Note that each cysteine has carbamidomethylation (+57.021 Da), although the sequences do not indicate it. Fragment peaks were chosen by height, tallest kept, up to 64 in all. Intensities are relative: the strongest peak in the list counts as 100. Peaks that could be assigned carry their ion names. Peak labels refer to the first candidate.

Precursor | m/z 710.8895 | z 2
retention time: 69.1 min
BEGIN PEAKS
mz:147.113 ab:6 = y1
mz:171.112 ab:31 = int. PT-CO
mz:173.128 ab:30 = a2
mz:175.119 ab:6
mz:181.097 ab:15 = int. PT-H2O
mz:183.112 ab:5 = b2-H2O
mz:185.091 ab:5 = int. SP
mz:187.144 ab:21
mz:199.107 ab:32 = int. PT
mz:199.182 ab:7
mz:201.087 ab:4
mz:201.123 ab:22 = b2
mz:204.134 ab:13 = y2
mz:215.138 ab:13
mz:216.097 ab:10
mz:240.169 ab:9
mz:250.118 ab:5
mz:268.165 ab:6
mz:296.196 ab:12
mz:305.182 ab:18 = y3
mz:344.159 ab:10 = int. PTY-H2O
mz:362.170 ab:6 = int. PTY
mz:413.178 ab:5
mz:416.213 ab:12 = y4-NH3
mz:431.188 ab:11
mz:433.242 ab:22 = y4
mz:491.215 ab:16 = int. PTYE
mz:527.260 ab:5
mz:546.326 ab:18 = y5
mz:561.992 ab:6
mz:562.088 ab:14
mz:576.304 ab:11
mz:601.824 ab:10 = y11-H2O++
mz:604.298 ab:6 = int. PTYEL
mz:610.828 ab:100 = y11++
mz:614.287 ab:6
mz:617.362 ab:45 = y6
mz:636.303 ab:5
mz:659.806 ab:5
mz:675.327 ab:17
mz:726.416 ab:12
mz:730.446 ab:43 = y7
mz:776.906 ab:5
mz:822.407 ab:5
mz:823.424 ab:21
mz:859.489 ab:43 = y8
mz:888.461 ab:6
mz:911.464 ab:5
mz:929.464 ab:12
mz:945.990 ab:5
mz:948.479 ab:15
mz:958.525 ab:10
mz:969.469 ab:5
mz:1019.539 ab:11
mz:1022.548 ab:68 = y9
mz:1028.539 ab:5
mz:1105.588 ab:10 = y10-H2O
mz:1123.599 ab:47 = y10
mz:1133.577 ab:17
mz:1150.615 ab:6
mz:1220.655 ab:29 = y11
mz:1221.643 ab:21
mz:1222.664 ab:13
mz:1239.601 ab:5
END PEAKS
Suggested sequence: LSPTYELALQTGK, 99%
Modified residues: none
Formula: C64H105N15O21
Intensity explained: 65%
Bonds covered: 11 of 12
Observed mass: 1419.764 Da

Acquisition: In terms of species, the sample is from Homo sapiens. Fragmentation was carried out by HCD.